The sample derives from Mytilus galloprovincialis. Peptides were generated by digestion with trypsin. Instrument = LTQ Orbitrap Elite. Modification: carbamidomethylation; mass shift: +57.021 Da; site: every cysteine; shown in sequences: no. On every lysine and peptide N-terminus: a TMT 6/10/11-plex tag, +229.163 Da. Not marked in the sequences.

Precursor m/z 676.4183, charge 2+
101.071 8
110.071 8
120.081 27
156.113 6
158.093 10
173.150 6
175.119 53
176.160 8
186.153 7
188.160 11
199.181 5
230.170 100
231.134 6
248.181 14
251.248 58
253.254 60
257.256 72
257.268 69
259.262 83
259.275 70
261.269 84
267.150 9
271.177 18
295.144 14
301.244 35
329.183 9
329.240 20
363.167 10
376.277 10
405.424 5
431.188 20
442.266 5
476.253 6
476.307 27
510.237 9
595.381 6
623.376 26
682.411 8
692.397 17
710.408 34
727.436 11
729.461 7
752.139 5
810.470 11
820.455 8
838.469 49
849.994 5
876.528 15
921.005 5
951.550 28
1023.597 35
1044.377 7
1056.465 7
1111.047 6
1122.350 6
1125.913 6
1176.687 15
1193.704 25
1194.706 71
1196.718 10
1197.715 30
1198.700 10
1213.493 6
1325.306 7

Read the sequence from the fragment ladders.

The precursor ion at m/z 676.4183 carries charge 2+, so its neutral mass is 1350.822 Da.

Reading the y ions from the C-terminus, with water plus a proton (19.018) as the start:
y1 175.119: +156.101 = R
y 729.461: +554.342 = residues left unassigned
y 876.528: +147.067 = F
y 1023.597: +147.069 = F
From the final y ion to the full peptide (MH+): 328.23 = V with the terminal +229.16

b-ion ladder, read starting at the N-terminus, from a single proton (1.007):
b1 329.240: +328.233 = V with the terminal +229.16
b2 476.307: +147.067 = F
b3 623.376: +147.069 = F
b4 710.408: +87.032 = S
b5 838.469: +128.061 = Q
b6 951.550: +113.081 = L/I
Spacing between the final b ion and MH+ minus water: 382.27 = residues left unassigned

From b 951.550, y 175.119 and the neutral mass: 226.17 = a gap consistent with L/I + L/I

Result: VFFSQL[226.17]R, incomplete where a mass is shown. Read L as L or I.

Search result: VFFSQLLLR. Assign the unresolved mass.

226.17 = LL (calculated 226.168)
The whole peptide comes to 1350.823 Da, against 1350.822 measured.

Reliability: 0.99
Peaks accounted for: 101.071 = imm Q, 120.081 = imm F, 158.093 = y1-NH3+, 175.119 = y1+, 230.170 = whole tag, 271.177 = y2-NH3+, 301.244 = a1+, 329.183 = int SQL, 329.240 = b1+, 363.167 = int FSQ, 442.266 = int SQLL, 476.253 = int FSQL, 476.307 = b2+, 510.237 = int FFSQ, 595.381 = a3+, 623.376 = b3+, 682.411 = a4+, 692.397 = b4-H2O+, 710.408 = b4+, 729.461 = y6+, 810.470 = a5+, 820.455 = b5-H2O+, 838.469 = b5+, 876.528 = y7+, 951.550 = b6+, 1023.597 = y8+